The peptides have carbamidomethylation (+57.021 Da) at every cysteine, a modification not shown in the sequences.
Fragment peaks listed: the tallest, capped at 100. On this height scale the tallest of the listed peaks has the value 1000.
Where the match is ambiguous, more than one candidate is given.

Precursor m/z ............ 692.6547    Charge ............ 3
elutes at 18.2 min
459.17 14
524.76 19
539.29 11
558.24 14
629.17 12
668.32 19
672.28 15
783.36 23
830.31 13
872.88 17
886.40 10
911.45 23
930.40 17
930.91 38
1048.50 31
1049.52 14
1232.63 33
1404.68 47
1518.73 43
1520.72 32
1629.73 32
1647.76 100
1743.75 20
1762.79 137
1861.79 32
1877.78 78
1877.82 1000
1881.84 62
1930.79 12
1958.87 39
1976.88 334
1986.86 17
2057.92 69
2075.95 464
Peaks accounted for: 1877.82 -> y17+, 2075.95 -> parent+, 1976.88 -> y18+, 1762.79 -> y16+, 1647.76 -> y15+, 1404.68 -> y13+, 1518.73 -> y14+, 1958.87 -> y18-H2O+, 930.91 -> y17-NH3++, 1232.63 -> y11+, 1629.73 -> y15-H2O+, 1048.50 -> y9+, 783.36 -> y7+, 911.45 -> y8+, 524.76 -> y9++, 668.32 -> y6+, 930.40 -> y17-H2O++, 872.88 -> y16-H2O++, 672.28 -> b6+, 558.24 -> b5+, 459.17 -> int. VDDE, 539.29 -> y5+, 886.40 -> b16++
Potential peptides: {"VVDDENGDLAHKDESFASK": "99%"}
Chemical formula: C87H134N24O35
Explained intensity: 87%
From protein: Beta-barrel assembly machine (BAM) protein BamF (bamF, A0A0H3C6G4)
Specificity: one end was not made by the enzyme
Order not shown by the fragments: G7-D8, L9-A10, S15-F16, A17-K19

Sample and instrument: The material is from Caulobacter vibrioides NA1000. The sample: strain: NA1000; medium: PYE. Digestion: trypsin. The peptides were measured on timsTOF Pro.